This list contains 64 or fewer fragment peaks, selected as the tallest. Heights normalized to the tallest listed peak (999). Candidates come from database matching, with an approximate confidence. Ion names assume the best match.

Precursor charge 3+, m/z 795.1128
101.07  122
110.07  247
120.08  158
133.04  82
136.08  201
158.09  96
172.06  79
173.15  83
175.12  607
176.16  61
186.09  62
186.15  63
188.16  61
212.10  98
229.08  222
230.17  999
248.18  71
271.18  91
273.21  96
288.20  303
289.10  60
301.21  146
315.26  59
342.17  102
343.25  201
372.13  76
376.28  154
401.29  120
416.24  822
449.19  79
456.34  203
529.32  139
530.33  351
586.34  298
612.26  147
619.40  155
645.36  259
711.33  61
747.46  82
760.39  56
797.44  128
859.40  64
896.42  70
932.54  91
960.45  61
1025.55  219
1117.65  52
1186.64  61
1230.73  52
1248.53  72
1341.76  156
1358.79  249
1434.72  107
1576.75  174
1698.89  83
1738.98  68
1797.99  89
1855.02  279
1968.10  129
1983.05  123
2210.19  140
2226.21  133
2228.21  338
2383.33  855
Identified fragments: 101.07 Q immonium; 158.09 y1-NH3; 175.12 y1; 212.10 internal-PN; 230.17 tag ion; 271.18 y2-NH3; 273.21 a1; 288.20 y2; 301.21 b1; 401.29 y3; 416.24 b2; 529.32 b3; 530.33 y4; 586.34 b4; 645.36 y5; 760.39 y6; 797.44 b6; 1025.55 b8; 1117.65 y7; 1230.73 y8; 1341.76 y9-NH3; 1358.79 y9; 1738.98 b12; 1797.99 y13; 1855.02 y14; 1968.10 y15; 1983.05 b14; 2383.33 parent
Rank 1: [TMT6plex]-ADIGPNLDQLK[TMT6plex]DDEILR (prob. 99%)
Elemental formula: C98[13C]8H177N25[15N]2O34
Precursor mass error: +0.2 ppm
Intensity explained: 63%
Protein match: DNA excision repair protein ERCC-6-like (ERCC6L, Q2NKX8)
Position in protein: 875-891
Protein's organism: Homo sapiens
Measured neutral mass: 2382.317 Da

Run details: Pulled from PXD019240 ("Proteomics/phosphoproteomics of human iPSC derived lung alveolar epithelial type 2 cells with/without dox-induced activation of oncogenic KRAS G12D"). Organism of origin: Homo sapiens. Conditions of this sample: strain: iPSC line with NKX2-1 GFP and SFTPC tdTomato reporters; material: iPSC-derived alveolar epithelial type 2 cells; genotype: doxycycline-inducible KRAS G12D in AAVS1; extract: whole proteome; tmt mix: doxycycline vs vehicle. Enzyme used for proteolysis: trypsin. Instrument: Q Exactive HF-X. Multiply charged fragments may be listed at their singly charged m/z, since the data were charge-deconvoluted.